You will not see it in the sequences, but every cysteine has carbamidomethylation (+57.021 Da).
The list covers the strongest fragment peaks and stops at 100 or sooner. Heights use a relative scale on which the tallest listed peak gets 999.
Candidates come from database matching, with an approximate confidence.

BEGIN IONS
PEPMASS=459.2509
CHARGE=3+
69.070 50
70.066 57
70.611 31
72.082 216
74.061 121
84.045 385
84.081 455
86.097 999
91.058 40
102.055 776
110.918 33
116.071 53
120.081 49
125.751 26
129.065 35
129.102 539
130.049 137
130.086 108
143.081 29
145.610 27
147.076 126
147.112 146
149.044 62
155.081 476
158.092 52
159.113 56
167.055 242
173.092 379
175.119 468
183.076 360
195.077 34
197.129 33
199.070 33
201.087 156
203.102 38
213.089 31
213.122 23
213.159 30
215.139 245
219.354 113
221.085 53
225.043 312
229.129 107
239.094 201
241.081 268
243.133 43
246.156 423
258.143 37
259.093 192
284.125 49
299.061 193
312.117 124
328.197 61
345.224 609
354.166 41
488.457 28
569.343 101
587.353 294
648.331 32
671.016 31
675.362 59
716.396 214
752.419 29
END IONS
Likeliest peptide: not identified

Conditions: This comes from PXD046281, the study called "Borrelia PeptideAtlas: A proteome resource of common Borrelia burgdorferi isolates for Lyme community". Sample from Borreliella burgdorferi. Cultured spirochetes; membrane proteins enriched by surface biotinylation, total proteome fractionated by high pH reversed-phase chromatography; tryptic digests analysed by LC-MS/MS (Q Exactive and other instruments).